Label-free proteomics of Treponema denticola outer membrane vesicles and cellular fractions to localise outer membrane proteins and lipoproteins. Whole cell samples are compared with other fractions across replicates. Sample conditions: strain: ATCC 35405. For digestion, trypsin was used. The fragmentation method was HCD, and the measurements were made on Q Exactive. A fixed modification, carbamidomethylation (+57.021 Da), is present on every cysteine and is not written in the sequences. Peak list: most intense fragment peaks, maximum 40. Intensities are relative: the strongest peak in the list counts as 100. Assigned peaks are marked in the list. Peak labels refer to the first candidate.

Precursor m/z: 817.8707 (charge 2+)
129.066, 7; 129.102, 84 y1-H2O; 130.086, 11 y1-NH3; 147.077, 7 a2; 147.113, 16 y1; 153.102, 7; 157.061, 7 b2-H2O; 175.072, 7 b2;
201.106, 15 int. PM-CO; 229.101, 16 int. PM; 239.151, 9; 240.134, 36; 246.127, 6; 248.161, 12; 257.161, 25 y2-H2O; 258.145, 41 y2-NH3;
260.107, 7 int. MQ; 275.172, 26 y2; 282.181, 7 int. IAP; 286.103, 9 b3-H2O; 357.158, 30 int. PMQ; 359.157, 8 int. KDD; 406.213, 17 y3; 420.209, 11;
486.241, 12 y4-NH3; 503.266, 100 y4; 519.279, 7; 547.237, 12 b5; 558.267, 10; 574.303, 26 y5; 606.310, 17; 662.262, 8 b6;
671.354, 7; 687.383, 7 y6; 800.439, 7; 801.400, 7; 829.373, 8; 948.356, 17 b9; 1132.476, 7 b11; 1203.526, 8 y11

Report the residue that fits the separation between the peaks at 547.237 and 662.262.
The distance between the peaks is 115.025, which fits the residue mass of aspartate (D), 115.027.

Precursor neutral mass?
In daltons, 1633.727, from (m/z − 1.00728) × 2.

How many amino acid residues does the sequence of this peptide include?
The peptide has 15 residues.

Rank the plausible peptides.
SSEKDDGNDIAPMQK
Confidence: very high
Next best: none found

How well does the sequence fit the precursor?
Theoretical m/z = 817.8700, thus error = +0.9 ppm.

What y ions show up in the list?
y1, y2, y3, y4, y5, y6 and y11.

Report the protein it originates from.
TldD/PmbA family protein (TDE_1292, Q73N63), residues 91 to 105.

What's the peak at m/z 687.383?
mz=687.383; ion=y6; description=the last 6 residues (IAPMQK), charge 1+